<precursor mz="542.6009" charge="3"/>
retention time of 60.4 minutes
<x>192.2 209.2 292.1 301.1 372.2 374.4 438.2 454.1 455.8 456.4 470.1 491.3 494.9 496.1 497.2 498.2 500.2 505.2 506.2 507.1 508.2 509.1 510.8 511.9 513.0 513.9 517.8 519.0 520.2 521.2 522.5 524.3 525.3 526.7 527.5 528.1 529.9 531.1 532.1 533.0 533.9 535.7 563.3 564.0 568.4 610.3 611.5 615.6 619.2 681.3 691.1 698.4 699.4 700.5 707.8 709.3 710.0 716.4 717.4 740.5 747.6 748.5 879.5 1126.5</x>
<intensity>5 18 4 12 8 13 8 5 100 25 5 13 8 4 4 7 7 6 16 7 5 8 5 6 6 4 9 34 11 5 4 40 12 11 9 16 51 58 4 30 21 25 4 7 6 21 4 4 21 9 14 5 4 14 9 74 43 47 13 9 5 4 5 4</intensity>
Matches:
1. AHYQTDYHLMNVK(+6.02) (confidence 0.99)
Modified residues: a heavy SILAC label on K13
Molecular formula: C66[13C]6H106N20O21S
Calculated mass: 1624.7763 Da
Backbone bonds with an ion: 8 of 12
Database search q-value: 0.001
Source protein: tRNA endonuclease VMS1 (VMS1, Q04311)
Observed mass: 1624.781 Da
Peak identities: y5 610.3, y6 747.6, y6++ 374.4, y7++ 455.8, y9 1126.5, y9++ 564.0, y11++ 709.3, y12+++ 519.0, b2 209.2, b3 372.2, b4 500.2, b5++ 301.1, b6 716.4, b7 879.5, b8++ 509.1, y11-H2O++ 700.5, b6-H2O 698.4, y5 isotope 611.5, b6 isotope 717.4

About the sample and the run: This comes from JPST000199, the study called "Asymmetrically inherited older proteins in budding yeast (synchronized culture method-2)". The sample is from Saccharomyces cerevisiae. Recorded for this sample: run type: fraction series; material: mother cells; time: one synchronized cell cycle from virgin G1 cells; fraction: 17. The digestion used trypsin. For these measurements the instrument was LTQ Orbitrap. The fragment scans are low resolution (about ±0.5 m/z).